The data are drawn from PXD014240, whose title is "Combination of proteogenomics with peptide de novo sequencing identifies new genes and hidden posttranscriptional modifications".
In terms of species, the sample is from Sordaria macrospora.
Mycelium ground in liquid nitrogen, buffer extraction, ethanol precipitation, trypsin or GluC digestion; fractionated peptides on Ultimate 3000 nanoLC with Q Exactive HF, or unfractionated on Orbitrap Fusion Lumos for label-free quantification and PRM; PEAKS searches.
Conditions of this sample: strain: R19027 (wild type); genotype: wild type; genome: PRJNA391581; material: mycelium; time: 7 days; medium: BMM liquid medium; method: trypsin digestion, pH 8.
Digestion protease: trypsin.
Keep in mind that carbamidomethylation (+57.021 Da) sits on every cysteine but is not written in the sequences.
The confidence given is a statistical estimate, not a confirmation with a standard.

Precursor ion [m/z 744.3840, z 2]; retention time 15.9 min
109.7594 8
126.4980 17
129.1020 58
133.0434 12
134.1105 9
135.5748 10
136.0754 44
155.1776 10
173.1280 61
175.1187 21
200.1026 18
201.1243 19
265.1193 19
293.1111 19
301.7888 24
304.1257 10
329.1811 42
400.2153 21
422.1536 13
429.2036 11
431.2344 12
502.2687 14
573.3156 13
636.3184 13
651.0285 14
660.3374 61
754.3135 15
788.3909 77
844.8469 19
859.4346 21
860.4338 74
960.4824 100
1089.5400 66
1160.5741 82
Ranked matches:
1. SLQAQTAQSAAANAR - firm, 99%
Mods: none
Calculated monoisotopic mass: 1486.7488 Da
Intensity explained: 47%
Protein: Putative signalling cascade component (pro40, Q6KCN9)
Position in protein: 296-310
Taxon: Sordaria macrospora
Specificity: one end was not made by the enzyme
Peak labels:
| m/z | ion |
|---|---|
| 173.1280 | a2 |
| 175.1187 | y1 |
| 200.1026 | int(QA) |
| 201.1243 | b2 |
| 329.1811 | b3 |
| 400.2153 | b4 |
| 431.2344 | y4 |
| 502.2687 | y5 |
| 573.3156 | y6 |
| 660.3374 | y7 |
| 788.3909 | y8 |
| 859.4346 | y9 |
| 960.4824 | y10 |